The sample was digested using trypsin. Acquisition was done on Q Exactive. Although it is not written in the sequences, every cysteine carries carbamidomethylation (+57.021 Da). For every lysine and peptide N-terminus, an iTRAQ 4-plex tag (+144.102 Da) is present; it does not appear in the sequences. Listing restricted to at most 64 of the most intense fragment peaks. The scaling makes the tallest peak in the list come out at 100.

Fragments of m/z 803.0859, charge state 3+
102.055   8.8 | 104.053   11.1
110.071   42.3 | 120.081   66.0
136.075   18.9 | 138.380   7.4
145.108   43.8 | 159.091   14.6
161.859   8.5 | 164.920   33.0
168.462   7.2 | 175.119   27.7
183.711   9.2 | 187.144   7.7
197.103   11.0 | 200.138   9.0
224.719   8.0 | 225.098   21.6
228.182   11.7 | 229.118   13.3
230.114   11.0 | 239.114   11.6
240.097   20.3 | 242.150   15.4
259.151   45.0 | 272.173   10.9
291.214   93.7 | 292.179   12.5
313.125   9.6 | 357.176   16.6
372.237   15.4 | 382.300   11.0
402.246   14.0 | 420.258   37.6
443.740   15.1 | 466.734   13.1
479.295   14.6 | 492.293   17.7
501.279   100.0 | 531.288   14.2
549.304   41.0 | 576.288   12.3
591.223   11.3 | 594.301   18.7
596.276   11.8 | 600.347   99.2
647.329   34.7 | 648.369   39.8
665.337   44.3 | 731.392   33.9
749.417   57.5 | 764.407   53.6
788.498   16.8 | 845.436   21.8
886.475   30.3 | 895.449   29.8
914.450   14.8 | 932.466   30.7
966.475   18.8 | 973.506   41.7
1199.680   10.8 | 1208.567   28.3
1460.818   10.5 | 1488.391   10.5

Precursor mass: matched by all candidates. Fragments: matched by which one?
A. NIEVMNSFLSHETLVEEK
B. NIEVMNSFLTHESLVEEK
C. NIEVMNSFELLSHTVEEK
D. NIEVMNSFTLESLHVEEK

NIEVMNSFELLSHTVEEK (C). Matched b and y ions per candidate: 11 for A, 11 for B, 17 for C and 11 for D.

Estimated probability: 0.99
Fragment annotation:
ion	m/z
y1	291.214
y2	420.258
y3	549.304
y4	648.369
y5	749.417
y6	886.475
y6²⁺	443.740
y7	973.506
y9	1199.680
b1	259.151
b2	372.237
b3	501.279
b4	600.347
b5	731.392
b6	845.436
b7	932.466
b9	1208.567
y2-H2O	402.246
y3-H2O	531.288
y14-H2O²⁺	895.449
b7-H2O	914.450
internal SH-CO	197.103
internal SH	225.098
internal EV	229.118
internal HT	239.114
imm(E)	102.055
imm(M)	104.053
imm(H)	110.071
imm(F)	120.081
whole tag	145.108